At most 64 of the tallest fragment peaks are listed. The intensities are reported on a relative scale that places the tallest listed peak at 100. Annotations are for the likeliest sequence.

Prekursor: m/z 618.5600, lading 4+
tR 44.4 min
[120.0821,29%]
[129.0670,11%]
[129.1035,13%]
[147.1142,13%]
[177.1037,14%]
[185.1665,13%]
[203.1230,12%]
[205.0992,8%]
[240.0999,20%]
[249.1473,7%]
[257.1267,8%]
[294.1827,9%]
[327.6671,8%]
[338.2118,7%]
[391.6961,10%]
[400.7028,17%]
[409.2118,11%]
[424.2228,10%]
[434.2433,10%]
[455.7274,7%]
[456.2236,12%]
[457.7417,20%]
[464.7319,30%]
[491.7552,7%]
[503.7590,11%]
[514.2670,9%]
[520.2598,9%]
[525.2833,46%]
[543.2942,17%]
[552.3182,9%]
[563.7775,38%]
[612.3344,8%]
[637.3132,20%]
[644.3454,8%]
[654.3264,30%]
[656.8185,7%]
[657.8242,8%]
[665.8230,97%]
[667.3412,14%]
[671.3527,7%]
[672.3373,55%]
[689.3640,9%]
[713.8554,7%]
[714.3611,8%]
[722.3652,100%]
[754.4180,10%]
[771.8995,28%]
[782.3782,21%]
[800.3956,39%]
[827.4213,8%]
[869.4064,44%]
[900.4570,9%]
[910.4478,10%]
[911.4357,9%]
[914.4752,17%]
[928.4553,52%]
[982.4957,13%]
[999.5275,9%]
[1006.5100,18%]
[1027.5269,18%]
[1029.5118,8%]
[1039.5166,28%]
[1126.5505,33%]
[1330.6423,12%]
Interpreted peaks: 147.1142: y1 +K; 424.2228: y3 +NY; 552.3182: y4 +K; 667.3412: y5 +D; 782.3782: y6 +D; 391.6961: y6^2; 869.4064: y7 +S; 982.4957: y8 +L; 491.7552: y8^2; 1039.5166: y9 +G; 520.2598: y9^2; 1126.5505: y10 +S; 563.7775: y10^2; 637.3132: y11^2 +F; 1330.6423: y12 +G; 665.8230: y12^2; 722.3652: y13^2 +I; 771.8995: y14^2 +V; 900.4570: y16^2 +Q[Deamidated]Q; 129.1035: y1-H2O; 656.8185: y12-H2O^2; 713.8554: y13-NH3^2; 827.4213: y15-NH3^2; 177.1037: int. GF-CO; 205.0992: int. GF; 120.0821: imm. F; 714.3611: y13-NH3^2 iso1
Best candidate: EVKSVEQ[Deamidated]QVIGFSGLSDDKNYK, 45%; EVKSVEQQ[Deamidated]VIGFSGLSDDKNYK, 35%; EVKSVEQQVIGFSGLSDDKNYK at M+1, 10%
Protein match: BAG family molecular chaperone regulator 5 (BAG5, Q9UL15) | Organism: Homo sapiens

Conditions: The analysed material came from Homo sapiens. Proteins were digested with trypsin. The technique used to fragment the peptides was HCD.